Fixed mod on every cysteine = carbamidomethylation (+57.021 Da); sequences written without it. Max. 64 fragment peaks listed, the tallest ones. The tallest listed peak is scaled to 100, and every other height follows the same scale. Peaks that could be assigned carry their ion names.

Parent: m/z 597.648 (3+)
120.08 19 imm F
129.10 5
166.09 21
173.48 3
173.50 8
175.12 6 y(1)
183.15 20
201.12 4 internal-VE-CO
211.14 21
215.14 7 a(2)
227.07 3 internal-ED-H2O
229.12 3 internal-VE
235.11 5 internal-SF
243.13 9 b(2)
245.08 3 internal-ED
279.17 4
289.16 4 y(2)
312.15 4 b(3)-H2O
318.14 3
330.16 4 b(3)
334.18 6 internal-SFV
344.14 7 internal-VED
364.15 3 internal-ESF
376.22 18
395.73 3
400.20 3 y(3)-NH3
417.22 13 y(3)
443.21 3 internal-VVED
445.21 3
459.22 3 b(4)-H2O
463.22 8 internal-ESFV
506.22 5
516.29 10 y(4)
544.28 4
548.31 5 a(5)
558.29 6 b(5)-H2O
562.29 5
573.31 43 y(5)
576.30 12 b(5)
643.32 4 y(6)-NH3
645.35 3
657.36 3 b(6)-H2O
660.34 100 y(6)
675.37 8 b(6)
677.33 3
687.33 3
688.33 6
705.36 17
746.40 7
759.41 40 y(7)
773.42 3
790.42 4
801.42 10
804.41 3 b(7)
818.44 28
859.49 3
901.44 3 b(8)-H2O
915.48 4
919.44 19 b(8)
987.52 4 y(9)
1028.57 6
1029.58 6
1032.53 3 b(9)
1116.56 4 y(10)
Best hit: IESFVVEDIVSGVQNR
Conf.: 99%
Mods: none | Elemental formula: C78H127N21O27 | Cleavages seen: 13 of 15 | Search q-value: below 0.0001 | Protein match: Antiviral innate immune response receptor RIG-I (Rigi, Q6Q899) | Organism: Mus musculus

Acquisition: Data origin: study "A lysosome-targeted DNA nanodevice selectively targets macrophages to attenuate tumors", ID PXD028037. The sample was prepared from Mus musculus. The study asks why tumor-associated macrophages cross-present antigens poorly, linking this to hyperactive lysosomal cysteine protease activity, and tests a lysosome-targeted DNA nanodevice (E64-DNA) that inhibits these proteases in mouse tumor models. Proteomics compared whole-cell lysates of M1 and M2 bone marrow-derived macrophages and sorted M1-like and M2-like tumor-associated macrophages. The digest was prepared with trypsin. Instrument: Orbitrap Fusion Lumos, HCD.